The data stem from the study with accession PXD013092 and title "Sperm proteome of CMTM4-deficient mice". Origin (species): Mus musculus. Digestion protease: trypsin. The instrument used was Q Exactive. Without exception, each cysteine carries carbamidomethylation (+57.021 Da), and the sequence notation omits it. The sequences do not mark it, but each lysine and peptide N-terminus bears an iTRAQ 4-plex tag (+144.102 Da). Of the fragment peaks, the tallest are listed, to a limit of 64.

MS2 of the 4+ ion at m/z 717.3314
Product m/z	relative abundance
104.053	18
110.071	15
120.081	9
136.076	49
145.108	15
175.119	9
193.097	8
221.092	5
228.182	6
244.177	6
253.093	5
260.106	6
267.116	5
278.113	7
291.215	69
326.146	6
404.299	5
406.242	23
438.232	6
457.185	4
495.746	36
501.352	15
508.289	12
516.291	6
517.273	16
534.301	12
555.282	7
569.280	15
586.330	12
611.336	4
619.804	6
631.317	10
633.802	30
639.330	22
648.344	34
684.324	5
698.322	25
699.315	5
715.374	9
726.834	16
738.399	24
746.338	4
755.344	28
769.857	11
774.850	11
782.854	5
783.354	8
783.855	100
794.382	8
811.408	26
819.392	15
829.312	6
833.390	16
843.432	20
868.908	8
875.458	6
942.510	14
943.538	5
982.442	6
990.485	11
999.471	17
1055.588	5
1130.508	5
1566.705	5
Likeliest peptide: VTYMVHDFEEGGGVAMGMYNQDK
Assignment confidence: confident, 99%
Monoisotopic mass: 2865.3016 Da
Precursor mass error: -1.8 ppm
Share of listed intensity explained: 80%
Bonds covered: 20 of 22
Protein: Isocitrate dehydrogenase [NADP] cytoplasmic (Idh1, O88844)
Observed mass: 2865.296 Da
Annotation: imm(M) at 104.053; imm(H) at 110.071; imm(F) at 120.081; imm(Y) at 136.076; cleaved tag at 145.108; b(1) at 244.177; internal HD at 253.093; internal AMG at 260.106; internal YN at 278.113; y(1) at 291.215; y(2) at 406.242; b(6)^2 at 438.232; b(7)^2 at 495.746; b(3) at 508.289; y(3)-H2O at 516.291; y(3)-NH3 at 517.273; y(3) at 534.301; b(8)^2 at 569.280; a(4) at 611.336; y(4)-NH3 at 631.317; b(9)^2 at 633.802; b(4) at 639.330; y(4) at 648.344; b(10)^2 at 698.322; y(12)-NH3^2 at 699.315; b(11)^2 at 726.834; b(5) at 738.399; b(12)-H2O^2 at 746.338; b(12)^2 at 755.344; b(13)-H2O^2 at 774.850; b(13)^2 at 783.855; y(5)-NH3 at 794.382; y(5) at 811.408; b(14)^2 at 833.390; b(15)^2 at 868.908; b(6) at 875.458; y(7)-NH3 at 982.442; b(7) at 990.485; y(7) at 999.471; y(8) at 1130.508; b(13) at 1566.705